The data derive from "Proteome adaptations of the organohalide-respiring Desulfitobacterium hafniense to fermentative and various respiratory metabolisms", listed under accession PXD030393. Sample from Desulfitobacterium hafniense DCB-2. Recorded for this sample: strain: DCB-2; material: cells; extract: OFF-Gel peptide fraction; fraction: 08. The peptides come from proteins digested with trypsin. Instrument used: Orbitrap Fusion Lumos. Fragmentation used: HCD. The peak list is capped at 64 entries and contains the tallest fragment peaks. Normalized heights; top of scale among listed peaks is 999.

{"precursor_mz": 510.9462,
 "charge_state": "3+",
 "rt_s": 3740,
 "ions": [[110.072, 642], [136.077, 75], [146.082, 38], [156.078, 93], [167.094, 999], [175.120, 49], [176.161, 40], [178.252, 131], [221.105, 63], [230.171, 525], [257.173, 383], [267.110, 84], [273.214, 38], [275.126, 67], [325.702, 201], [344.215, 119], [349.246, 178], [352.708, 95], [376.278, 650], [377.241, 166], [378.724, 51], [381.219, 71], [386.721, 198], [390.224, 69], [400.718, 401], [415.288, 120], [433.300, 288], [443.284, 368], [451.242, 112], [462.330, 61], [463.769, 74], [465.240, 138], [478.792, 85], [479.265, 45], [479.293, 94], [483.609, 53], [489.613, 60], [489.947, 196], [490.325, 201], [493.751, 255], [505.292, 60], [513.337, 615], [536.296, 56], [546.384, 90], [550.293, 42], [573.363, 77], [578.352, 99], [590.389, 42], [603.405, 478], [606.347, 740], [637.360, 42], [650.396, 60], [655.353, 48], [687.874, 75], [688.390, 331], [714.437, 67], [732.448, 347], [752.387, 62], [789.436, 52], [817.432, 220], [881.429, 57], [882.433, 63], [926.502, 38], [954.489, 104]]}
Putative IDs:
- [+229.1629]-FLM[+15.9949]N[+0.9840]EHHK[+229.1629] (0.99)
Formula: C63[13C]8H109N15[15N]2O18S | Error: +6.6 ppm | Share of listed intensity explained: 42% | Source protein: Radical SAM domain protein (Dhaf_4341, B8FUS6) | Position in protein: 579-586 | Observed mass: 1529.817 Da | Stretches of unproven order: none
Fragment ions: {"376.278": "y1", "110.072": "imm. H", "513.337": "y2", "230.171": "cleaved tag", "257.173": "y2++", "688.390": "b4-CH4SO", "817.432": "b5-CH4SO", "325.702": "y3++", "490.325": "b2", "349.246": "a1", "377.241": "b1", "954.489": "b6-CH4SO", "573.363": "b3-CH4SO", "381.219": "y4-H2O++", "390.224": "y4++", "882.433": "b5 13C", "752.387": "b4", "462.330": "a2", "489.613": "precursor-CH4SO+++", "650.396": "y3", "881.429": "b5", "637.360": "b3"}